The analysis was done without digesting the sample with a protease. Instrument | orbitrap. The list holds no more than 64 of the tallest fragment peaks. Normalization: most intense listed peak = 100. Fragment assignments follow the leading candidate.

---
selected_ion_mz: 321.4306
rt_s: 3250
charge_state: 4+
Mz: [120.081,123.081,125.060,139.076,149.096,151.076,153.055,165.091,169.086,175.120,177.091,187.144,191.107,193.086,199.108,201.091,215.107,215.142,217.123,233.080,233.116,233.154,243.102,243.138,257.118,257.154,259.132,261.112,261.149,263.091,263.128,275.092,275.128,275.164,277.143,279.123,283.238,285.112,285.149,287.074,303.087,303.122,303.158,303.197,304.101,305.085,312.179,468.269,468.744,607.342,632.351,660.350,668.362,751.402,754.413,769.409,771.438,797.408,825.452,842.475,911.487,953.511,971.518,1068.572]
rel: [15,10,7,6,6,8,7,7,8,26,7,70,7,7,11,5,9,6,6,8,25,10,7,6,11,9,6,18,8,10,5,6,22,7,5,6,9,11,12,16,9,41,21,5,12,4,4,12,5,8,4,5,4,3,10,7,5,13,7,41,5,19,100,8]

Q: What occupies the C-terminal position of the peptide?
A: The residue is arginine (R).

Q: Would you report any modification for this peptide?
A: No, nothing to report.

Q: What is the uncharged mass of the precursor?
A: 1281.693 Da, which is the difference m/z − 1.00728 multiplied by 4.

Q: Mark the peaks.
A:
y1 175.120
y2 312.179
y4 468.269
y6 771.438
y7 842.475
y9 1068.572
b2 215.142
y5-NH3 607.342
y6-NH3 754.413
y7-NH3 825.452
a2 187.144
F immonium 120.081

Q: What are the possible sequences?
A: TIPEAFRGVHR, probability 99%